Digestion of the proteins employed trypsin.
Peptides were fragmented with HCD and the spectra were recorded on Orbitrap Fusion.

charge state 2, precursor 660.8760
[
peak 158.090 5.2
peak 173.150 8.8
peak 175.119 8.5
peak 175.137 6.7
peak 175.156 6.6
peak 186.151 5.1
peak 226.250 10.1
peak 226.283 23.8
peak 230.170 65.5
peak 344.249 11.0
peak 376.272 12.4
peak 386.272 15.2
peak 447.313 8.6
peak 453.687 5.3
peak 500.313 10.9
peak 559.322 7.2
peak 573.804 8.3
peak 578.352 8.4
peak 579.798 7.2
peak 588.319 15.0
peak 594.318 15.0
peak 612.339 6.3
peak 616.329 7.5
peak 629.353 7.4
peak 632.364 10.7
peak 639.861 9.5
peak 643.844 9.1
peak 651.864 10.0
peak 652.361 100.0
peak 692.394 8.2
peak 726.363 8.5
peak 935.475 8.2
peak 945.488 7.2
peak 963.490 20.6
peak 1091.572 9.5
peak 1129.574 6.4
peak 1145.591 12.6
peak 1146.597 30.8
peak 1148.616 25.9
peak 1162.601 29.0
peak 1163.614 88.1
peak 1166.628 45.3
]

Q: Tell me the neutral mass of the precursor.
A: Taking the proton mass 1.00728 off the m/z and then multiplying by 2 gives 1319.737 Da.

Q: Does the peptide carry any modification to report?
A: Yes, namely a TMT 6/10/11-plex tag on the N-terminus and a TMT 6/10/11-plex tag on K7.

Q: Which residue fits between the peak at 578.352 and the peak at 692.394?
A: A gap of 114.042 fits asparagine (N), residue mass 114.043.

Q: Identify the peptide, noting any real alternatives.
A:
1. (tmt)-RNENMAK(tmt), 99%

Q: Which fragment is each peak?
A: tag ion (230.170), y1 (376.272), b1 (386.272), y2 (447.313), b2 (500.313), y3 (578.352), b3-NH3 (612.339), b3 (629.353), parent-H2O++ (651.864), parent-NH3++ (652.361), y4 (692.394), b4-NH3 (726.363), y6 (935.475), b6 (945.488)